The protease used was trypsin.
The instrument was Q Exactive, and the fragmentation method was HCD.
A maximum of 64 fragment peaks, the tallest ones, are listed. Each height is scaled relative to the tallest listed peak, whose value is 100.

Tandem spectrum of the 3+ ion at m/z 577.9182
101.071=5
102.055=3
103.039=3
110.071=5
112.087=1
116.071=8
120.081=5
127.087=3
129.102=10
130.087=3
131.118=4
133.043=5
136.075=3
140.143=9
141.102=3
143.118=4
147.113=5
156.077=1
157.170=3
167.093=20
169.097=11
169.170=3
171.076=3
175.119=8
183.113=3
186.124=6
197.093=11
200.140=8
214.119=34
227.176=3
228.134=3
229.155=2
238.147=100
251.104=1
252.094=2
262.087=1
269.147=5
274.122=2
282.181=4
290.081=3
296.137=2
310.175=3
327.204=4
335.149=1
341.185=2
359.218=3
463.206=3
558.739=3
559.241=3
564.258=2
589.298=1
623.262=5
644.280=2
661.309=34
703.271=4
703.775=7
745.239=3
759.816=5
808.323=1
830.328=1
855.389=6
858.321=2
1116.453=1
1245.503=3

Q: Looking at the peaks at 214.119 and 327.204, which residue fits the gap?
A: The spacing of 113.085 matches leucine or isoleucine (L/I), whose residue mass is 113.084.

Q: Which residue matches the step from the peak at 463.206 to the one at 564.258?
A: gap=101.052; residue=threonine (T); residue mass=101.048

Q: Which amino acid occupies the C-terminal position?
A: R (arginine).

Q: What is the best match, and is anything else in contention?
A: {"VNLC[Carbamidomethyl]EC[Carbamidomethyl]TH[Carbamidomethyl]PTQC[Carbamidomethyl]R": "90%"}

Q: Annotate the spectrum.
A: immonium Q (101.071), immonium E (102.055), immonium H (110.071), immonium R-NH3 (112.087), immonium C(cam) (133.043), y1 (175.119), a2 (186.124), b2-NH3 (197.093), b2 (214.119), y4-NH3 2+ (274.122), b3-NH3 (310.175), b3 (327.204), y2 (335.149), y3 (463.206), y8 2+ (558.739), y8 2+ M+1 (559.241), y4 (564.258), y9 2+ (623.262), y5-NH3 (644.280), y5 (661.309), y10 2+ (703.271), y10 2+ M+1 (703.775), y11 2+ (759.816), y12-NH3 2+ (808.323), y6 (855.389), y8 (1116.453), y9 (1245.503)

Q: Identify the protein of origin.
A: Desmocollin-3 (DSC3, Q14574), residues 666 to 678.